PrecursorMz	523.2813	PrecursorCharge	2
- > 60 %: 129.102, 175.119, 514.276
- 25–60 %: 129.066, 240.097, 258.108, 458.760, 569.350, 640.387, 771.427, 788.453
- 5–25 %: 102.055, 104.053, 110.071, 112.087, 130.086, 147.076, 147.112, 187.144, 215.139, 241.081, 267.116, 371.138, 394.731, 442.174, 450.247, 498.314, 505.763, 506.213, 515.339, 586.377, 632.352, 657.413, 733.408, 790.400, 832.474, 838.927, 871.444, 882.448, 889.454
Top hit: EQMAAALRR (confident)
Modified residues: none; Calculated monoisotopic mass: 1044.5498 Da; Error: -1.7 ppm; Intensity explained: 67%; Cleavages seen: 6 of 8; Source protein: KN motif and ankyrin repeat domain-containing protein 3 (KANK3, Q6NY19); Location: 188-196; Organism: Homo sapiens; Observed mass: 1044.548 Da; Order not fixed by the main ion series: A6-R8
Fragment matches:
102.055	a1+
104.053	imm M
112.087	imm R-NH3
175.119	y1+
240.097	b2-H2O+
241.081	b2-NH3+
258.108	b2+
371.138	b3-H2O+
394.731	y7++
442.174	b4-H2O+
450.247	y8-NH3++
458.760	y8++
498.314	y4-NH3+
514.276	parent-H2O++
515.339	y4+
569.350	y5-NH3+
586.377	y5+
640.387	y6-NH3+
657.413	y6+
771.427	y7-NH3+
788.453	y7+
871.444	b8+

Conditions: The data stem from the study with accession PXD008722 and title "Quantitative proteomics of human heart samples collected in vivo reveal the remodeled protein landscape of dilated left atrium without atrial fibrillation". The sample comes from Homo sapiens. The sample: material: right atrium biopsy; clinical group: mitral valve regurgitation; fraction: 3. Proteins were proteolysed with trypsin. Spectra were recorded on Q Exactive using HCD fragmentation.